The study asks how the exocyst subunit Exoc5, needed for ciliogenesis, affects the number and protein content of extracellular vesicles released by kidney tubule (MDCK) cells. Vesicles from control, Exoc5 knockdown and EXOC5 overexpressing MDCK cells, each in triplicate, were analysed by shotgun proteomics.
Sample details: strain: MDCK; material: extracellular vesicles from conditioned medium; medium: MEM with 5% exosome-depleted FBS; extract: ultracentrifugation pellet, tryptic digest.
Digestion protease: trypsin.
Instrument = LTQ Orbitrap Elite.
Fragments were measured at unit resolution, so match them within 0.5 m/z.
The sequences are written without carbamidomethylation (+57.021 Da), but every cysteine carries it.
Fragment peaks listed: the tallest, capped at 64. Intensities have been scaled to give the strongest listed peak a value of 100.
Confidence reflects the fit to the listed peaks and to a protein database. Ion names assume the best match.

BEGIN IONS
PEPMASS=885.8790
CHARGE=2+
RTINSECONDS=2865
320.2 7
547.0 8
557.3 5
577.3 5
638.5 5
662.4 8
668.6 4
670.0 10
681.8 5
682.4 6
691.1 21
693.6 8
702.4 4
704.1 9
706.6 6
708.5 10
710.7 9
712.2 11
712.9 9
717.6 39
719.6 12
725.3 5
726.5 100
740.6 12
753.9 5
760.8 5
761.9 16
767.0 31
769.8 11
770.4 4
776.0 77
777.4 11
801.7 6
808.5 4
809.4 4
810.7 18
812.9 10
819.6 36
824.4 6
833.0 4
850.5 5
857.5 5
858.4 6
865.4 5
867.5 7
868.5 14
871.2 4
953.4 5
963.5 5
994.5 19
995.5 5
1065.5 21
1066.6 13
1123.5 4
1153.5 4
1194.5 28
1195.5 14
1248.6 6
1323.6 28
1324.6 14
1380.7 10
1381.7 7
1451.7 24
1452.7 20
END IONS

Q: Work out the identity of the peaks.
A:
ion	m/z
y3	320.2
y6	577.3
b14^2	691.1
b7	693.6
b15^2	726.5
b16-H2O^2	767.0
b16^2	776.0
y8	777.4
b8	808.5
b17^2	819.6
y17^2	857.5
b9	865.4
y10	963.5
b10	994.5
b10 isotope	995.5
b11	1065.5
b11 isotope	1066.6
b12	1194.5
b12 isotope	1195.5
b13	1323.6
b13 isotope	1324.6
b14	1380.7
b14 isotope	1381.7
b15	1451.7
b15 isotope	1452.7

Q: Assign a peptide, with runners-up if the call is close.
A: GIADAHQDGEAEEGAVSD
Est. probability: 0.99

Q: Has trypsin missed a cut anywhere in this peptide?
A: The peptide contains none.

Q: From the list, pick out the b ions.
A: b7, b8, b9, b10, b11, b12, b13, b14, b15, b16 and b17.

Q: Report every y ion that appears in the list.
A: y3, y6, y8, y10 and y17.